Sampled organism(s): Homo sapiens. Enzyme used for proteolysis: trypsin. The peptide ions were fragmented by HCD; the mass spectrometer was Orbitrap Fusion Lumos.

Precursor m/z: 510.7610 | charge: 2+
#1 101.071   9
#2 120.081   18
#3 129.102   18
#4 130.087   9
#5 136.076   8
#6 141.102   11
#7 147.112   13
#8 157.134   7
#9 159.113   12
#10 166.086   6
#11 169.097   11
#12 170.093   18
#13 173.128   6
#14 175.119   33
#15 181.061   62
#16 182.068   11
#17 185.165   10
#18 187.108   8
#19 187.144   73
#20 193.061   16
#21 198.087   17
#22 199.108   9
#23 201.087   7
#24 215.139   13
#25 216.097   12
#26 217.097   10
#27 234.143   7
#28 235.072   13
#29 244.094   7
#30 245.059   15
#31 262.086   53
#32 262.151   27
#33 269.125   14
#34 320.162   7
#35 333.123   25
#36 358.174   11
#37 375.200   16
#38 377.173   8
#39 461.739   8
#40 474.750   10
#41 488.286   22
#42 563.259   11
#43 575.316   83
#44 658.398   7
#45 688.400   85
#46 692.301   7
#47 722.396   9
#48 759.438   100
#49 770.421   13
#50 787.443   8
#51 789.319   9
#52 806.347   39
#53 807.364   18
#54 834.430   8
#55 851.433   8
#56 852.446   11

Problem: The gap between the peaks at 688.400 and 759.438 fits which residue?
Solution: gap=71.038; residue=alanine (A); residue mass=71.037

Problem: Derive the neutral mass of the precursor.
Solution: 1019.507 Da, obtained as 2 × (m/z − 1.00728).

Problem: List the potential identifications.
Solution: NM(ox)ALSIAER
Match probability: 0.99

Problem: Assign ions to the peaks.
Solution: 175.119 y1 | 198.087 b2-CH4SO | 201.087 internal AE | 245.059 b2-NH3 | 262.086 b2 | 269.125 b3-CH4SO | 333.123 b3 | 358.174 y3-NH3 | 375.200 y3 | 488.286 y4 | 575.316 y5 | 688.400 y6 | 759.438 y7

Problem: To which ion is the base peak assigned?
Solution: m/z 759.438 is identified as y7, representing the last 7 residues (ALSIAER), charge 1+.

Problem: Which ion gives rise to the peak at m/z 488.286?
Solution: At m/z 488.286 the ion is y4, which denotes the last 4 residues (IAER), charge 1+.

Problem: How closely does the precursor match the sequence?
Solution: Compared with the calculated m/z (510.7608), the error amounts to +0.5 ppm.

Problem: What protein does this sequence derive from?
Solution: Nuclear pore complex protein Nup93 (NUP93, Q8N1F7), residues 665 to 673.